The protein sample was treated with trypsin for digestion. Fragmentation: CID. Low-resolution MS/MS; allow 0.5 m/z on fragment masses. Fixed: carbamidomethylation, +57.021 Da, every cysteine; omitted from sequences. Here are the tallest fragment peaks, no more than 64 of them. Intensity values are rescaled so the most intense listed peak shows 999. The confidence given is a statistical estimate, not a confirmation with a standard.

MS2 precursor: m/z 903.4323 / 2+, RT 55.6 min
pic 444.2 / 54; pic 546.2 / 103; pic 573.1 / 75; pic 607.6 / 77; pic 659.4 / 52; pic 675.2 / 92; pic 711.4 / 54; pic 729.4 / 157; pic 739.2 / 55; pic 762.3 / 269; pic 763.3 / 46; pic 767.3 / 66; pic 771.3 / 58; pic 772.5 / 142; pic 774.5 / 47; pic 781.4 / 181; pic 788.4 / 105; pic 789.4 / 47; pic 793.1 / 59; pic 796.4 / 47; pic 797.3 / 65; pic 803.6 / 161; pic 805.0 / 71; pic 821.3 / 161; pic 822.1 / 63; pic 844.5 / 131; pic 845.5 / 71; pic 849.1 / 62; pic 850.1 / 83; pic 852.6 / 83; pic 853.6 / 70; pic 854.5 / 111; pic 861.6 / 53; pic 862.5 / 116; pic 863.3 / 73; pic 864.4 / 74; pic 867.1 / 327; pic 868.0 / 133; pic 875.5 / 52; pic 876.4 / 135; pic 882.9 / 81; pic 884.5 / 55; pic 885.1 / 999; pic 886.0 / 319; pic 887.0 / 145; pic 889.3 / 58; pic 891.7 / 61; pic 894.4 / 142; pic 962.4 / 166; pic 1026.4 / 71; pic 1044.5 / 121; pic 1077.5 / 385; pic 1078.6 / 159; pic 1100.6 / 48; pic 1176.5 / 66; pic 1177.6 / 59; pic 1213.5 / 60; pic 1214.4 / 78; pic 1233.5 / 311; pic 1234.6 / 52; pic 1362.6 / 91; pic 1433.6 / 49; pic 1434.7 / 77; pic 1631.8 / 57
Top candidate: MIQAEGVDSLSEEELR 99%
Mods: none; Precursor mass error: -0.7 ppm; Backbone bonds with an ion: 12 of 15; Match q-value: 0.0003; Residues whose order the peaks leave open: M1-I2, E13-L15
Peak assignments: 546.2 y4, 675.2 y5 +E, 762.3 y6 +S, 875.5 y7 +L, 962.4 y8 +S, 1077.5 y9 +D, 1176.5 y10 +V, 1233.5 y11 +G, 1362.6 y12 +E, 1433.6 y13 +A, 781.4 y14++ +Q, 444.2 b4, 573.1 b5 +E, 729.4 b7 +GV, 844.5 b8 +D, 1044.5 b10 +SL, 1631.8 b15, 772.5 y14-H2O++, 711.4 b7-H2O, 1026.4 b10-H2O, 894.4 precursor-H2O++, 763.3 y6 isotope, 845.5 b8 isotope, 1078.6 y9 isotope, 1177.6 y10 isotope, 1234.6 y11 isotope